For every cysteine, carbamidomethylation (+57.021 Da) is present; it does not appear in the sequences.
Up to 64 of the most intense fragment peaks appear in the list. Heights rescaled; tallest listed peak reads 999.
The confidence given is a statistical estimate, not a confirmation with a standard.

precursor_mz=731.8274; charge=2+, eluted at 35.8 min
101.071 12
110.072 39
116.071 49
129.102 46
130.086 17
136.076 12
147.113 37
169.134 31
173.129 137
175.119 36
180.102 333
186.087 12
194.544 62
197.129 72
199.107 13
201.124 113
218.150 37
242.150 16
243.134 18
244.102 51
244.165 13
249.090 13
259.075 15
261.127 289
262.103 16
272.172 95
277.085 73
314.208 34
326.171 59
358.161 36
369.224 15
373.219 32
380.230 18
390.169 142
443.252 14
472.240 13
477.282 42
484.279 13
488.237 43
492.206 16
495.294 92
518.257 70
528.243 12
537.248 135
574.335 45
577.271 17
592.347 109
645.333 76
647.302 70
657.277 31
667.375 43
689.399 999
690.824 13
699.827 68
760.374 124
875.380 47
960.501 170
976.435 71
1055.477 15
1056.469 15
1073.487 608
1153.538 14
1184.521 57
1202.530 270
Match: LM(ox)EPTDDGNTTPR (confidence 0.99)
Mods: oxidation on M2
Chemical formula: C58H95N17O25S
Calculated monoisotopic mass: 1461.6406 Da
Observed mass: 1461.640 Da
Order not shown by the fragments: L1-M2, G8-T10
Fragment matches: 1073.487 y10 | 261.127 b2 | 1202.530 y11 | 390.169 b3 | 537.248 y10++ | 272.172 y2 | 645.333 y6 | 197.129 b2-CH4SO | 976.435 y9 | 699.827 prec-CH4SO++ | 326.171 b3-CH4SO | 1184.521 y11-H2O | 875.380 y8 | 175.119 y1 | 373.219 y3 | 1056.469 y10-NH3 | 1055.477 y10-H2O | 528.243 y10-H2O++

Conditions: organism=Homo sapiens. Fragmentation used: HCD.